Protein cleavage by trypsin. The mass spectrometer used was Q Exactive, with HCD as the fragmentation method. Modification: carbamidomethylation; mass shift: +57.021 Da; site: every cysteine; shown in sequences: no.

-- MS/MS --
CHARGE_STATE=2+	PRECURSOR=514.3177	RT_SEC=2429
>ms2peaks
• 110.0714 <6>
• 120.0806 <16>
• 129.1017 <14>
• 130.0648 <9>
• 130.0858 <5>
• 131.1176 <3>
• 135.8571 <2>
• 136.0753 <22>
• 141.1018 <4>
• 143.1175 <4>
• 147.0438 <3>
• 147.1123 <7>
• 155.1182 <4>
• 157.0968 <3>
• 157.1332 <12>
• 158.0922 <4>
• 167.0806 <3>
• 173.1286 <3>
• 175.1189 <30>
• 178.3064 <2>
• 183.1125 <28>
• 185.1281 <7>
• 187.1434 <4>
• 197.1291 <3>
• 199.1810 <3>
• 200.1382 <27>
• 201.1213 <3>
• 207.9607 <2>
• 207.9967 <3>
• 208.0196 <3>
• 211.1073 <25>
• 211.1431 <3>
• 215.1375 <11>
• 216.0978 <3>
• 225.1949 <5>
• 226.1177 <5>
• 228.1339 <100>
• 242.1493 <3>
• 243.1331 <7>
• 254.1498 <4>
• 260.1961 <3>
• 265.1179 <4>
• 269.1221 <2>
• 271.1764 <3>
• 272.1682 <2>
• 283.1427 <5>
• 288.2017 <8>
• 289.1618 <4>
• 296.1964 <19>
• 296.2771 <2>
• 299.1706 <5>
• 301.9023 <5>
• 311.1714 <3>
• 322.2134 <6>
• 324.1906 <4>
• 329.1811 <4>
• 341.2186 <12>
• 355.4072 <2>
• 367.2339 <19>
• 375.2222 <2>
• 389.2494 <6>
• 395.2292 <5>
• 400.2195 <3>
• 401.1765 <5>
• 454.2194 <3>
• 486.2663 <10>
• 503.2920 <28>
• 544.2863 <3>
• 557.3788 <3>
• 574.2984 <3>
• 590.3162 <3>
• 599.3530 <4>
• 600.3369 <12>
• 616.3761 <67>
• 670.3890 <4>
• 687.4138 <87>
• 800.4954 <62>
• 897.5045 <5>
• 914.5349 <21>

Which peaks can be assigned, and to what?
y1+ (175.1189); y2+ (288.2017); y3+ (389.2494); y4+ (503.2920); y5+ (616.3761); y6+ (687.4138); y7+ (800.4954); y8+ (914.5349); b2+ (228.1339); b3+ (341.2186); y1-NH3+ (158.0922); y2-NH3+ (271.1764); y4-NH3+ (486.2663); y5-NH3+ (599.3530); y6-NH3+ (670.3890); y8-NH3+ (897.5045); b2-NH3+ (211.1073); b3-NH3+ (324.1906); b4-NH3+ (395.2292); a2+ (200.1382); LA-CO internal (157.1332); LA internal (185.1281); TI-CO internal (187.1434); TI-H2O internal (197.1291); TI internal (215.1375); NT internal (216.0978); NLA internal (299.1706); LNT-H2O internal (311.1714); LNT internal (329.1811); ALNT internal (400.2195)

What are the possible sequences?
LNLALNTIR (99%)

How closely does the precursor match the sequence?
The calculated m/z is 514.3166, so the error is +2.2 ppm.